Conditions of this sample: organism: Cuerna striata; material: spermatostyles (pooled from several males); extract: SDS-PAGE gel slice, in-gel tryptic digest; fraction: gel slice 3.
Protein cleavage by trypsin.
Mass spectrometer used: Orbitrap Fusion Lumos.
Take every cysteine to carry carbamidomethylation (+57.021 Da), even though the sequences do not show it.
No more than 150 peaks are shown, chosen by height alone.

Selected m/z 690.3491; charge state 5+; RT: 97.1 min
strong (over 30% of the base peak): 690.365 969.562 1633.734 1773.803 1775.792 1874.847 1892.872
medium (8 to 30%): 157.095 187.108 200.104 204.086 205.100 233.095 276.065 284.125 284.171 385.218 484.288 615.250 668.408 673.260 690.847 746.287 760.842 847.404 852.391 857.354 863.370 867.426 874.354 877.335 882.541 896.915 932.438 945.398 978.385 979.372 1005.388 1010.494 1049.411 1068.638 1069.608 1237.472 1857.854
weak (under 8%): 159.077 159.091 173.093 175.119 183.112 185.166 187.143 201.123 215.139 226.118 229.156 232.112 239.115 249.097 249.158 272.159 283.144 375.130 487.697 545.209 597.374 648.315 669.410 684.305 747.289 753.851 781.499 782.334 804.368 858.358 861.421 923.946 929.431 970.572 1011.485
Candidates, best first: {"VSEEHSNSQGTLHGGLSATIVDCVSTLALVTHK": "high, 90%"}
Mods: only the fixed ones | Elemental formula: C145H239N43O52S | Error: -0.3 ppm | Bonds covered: 13 of 32 | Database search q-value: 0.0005
Peak labels:
  284.171 y2
  385.218 y3
  484.288 y4
  597.374 y5
  668.408 y6
  781.499 y7
  882.541 y8
  969.562 y9
  1068.638 y10
  187.108 b2
  760.842 b15^2
  1633.734 b16
  1892.872 b19
  852.391 b17-17^2
  1773.803 b18-18
  1874.847 b19-18
  159.077 int(GT)
  173.093 int(AT)
  183.112 int(LS-18)
  187.143 int(TL-28)
  201.123 int(LS)
  215.139 int(TL)
  239.115 int(TH)
  272.159 int(GTL)
  276.065 int(DC)
  375.130 int(VDC)
  669.410 y6 13C
  970.572 y9 13C